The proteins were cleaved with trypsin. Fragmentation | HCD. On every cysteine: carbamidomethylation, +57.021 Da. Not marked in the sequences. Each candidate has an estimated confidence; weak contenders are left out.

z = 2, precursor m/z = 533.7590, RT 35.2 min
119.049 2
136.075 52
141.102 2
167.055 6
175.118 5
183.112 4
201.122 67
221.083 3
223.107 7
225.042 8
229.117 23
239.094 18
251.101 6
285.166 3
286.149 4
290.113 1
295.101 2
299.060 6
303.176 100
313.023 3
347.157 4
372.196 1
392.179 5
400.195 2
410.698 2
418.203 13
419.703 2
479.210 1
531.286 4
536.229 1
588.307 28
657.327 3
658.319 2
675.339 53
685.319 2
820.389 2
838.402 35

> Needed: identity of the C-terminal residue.
Arginine, symbol R.

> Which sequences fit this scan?
DLYSGLN[+0.9840]QR, probability 99%

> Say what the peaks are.
| m/z | ion |
|---|---|
| 136.075 | immonium Y |
| 175.118 | y1+ |
| 201.122 | a2+ |
| 223.107 | int. YS-CO |
| 229.117 | b2+ |
| 251.101 | int. YS |
| 285.166 | y2-H2O+ |
| 286.149 | y2-NH3+ |
| 303.176 | y2+ |
| 392.179 | b3+ |
| 400.195 | y3-H2O+ |
| 410.698 | y7-H2O++ |
| 418.203 | y3+ |
| 419.703 | y7++ |
| 479.210 | b4+ |
| 531.286 | y4+ |
| 536.229 | b5+ |
| 588.307 | y5+ |
| 657.327 | y6-H2O+ |
| 658.319 | y6-NH3+ |
| 675.339 | y6+ |
| 820.389 | y7-H2O+ |
| 838.402 | y7+ |

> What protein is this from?
T-cell surface glycoprotein CD3 epsilon chain (CD3E, P07766), residues 197 to 205.